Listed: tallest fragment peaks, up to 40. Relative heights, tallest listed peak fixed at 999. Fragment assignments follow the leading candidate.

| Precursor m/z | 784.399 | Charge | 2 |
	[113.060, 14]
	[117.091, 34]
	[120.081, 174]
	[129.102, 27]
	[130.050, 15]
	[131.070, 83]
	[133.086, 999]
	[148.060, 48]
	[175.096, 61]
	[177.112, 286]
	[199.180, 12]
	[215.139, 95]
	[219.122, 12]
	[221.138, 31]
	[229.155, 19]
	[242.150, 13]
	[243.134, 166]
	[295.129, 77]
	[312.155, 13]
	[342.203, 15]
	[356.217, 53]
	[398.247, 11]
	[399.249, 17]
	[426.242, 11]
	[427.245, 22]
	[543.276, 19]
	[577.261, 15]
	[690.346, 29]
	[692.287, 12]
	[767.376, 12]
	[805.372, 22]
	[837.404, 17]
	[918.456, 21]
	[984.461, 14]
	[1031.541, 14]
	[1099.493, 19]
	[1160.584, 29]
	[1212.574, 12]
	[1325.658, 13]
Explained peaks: 148.060 -> y1; 295.129 -> y2; 837.404 -> y7; 984.461 -> y8; 1099.493 -> y9; 1212.574 -> y10; 1325.658 -> y11; 243.134 -> b2; 356.217 -> b3; 1160.584 -> b10; 130.050 -> y1-18; 215.139 -> a2; 342.203 -> int. LLD; 120.081 -> immonium F
Matches: {"IELLDFKGEDLFE": "99%"}
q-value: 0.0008 | Organism: Homo sapiens | Order taken from the database: I1-E2, K7-D10

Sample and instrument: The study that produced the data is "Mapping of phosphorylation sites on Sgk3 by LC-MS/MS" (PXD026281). Sample from Homo sapiens. Experimental condition: strain: HEK 293T cells (expression host); material: purified recombinant Sgk3 protein; extract: GluC digest. Proteolytic enzyme: Glu-C. Spectrometer: Q Exactive. These are deconvoluted peaks, so an ion of higher charge, the precursor included, can appear at its 1+ m/z.